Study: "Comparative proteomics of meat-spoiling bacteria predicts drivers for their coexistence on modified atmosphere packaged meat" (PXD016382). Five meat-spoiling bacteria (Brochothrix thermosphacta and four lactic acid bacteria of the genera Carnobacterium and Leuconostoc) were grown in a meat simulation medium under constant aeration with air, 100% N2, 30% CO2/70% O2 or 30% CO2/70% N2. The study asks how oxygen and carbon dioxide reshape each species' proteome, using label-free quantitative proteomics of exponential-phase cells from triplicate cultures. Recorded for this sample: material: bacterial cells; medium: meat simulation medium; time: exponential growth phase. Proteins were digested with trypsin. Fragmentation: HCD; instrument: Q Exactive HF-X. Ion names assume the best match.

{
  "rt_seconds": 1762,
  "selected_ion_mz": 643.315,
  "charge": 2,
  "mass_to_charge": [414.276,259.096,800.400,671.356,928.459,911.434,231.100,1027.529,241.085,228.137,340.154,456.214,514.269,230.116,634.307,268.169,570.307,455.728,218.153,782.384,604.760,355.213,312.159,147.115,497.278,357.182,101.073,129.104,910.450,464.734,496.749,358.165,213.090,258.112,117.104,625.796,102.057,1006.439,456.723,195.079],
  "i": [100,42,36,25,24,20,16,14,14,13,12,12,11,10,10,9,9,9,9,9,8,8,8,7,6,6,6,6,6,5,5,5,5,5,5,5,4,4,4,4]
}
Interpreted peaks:
101.073	imm(Q)
102.057	a1
129.104	y1-H2O
147.115	y1
218.153	y2
228.137	internal VQ
230.116	internal QE-CO
231.100	a2
241.085	b2-H2O
258.112	internal QE
259.096	b2
340.154	b3-H2O
355.213	y3
357.182	internal EVQ
358.165	b3
455.728	y8-H2O++
464.734	y8++
514.269	y9++
570.307	y5
634.307	prec-H2O++
671.356	y6
782.384	y7-H2O
800.400	y7
910.450	y8-H2O
911.434	y8-NH3
928.459	y8
1027.529	y9
Ranking:
- EEVQETNTHAK: confident, 99%
Mods: none; Observed mass: 1284.615 Da; Order not fixed by the main ion series: N7-T8